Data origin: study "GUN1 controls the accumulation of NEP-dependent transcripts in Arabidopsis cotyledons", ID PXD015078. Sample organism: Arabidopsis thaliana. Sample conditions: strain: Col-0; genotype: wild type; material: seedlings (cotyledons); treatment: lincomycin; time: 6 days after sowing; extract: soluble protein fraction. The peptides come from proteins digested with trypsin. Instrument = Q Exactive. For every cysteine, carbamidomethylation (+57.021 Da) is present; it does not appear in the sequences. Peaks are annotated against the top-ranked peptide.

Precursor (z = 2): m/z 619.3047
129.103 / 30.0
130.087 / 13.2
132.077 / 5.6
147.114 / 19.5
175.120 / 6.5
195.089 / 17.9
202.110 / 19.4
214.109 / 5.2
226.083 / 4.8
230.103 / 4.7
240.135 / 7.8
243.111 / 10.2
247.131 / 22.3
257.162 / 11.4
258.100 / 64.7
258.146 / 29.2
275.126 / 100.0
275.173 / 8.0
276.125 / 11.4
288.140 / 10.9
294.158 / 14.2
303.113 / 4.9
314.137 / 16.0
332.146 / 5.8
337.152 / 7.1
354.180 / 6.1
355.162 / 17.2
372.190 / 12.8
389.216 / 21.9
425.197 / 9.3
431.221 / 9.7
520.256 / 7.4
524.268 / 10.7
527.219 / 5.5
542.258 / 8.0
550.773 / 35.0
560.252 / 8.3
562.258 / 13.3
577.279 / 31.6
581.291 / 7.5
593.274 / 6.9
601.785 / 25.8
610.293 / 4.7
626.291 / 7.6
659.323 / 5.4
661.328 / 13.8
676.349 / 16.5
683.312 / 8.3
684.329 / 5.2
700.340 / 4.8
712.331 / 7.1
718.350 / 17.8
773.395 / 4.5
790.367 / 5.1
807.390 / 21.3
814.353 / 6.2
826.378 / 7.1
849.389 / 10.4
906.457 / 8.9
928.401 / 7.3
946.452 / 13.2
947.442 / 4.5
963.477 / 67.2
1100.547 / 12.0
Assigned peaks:
147.11 y1
275.17 y2
389.22 y3
520.26 y4
577.28 y5
676.35 y6
807.39 y7
906.46 y8
963.48 y9
1100.55 y10
550.77 y10++
275.13 b2
332.15 b3
431.22 b4
562.26 b5
661.33 b6
718.35 b7
849.39 b8
425.20 b8++
129.10 y1-H2O
130.09 y1-NH3
257.16 y2-H2O
258.15 y2-NH3
372.19 y3-NH3
560.25 y5-NH3
659.32 y6-NH3
790.37 y7-NH3
946.45 y9-NH3
542.26 y10-NH3++
314.14 b3-H2O
700.34 b7-H2O
247.13 a2
610.29 prec-H2O++
195.09 internal HG
243.11 internal NQ
288.14 internal GVM
294.16 internal HGV
303.11 internal GMN
First choice: HHGVMVGMNQK
Conf.: 99%
Lower-ranked matches: none found
Mass error: +7.5 ppm
Bond coverage: 10 of 10
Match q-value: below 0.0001
Observed mass: 1236.595 Da
Residues whose order the peaks leave open: none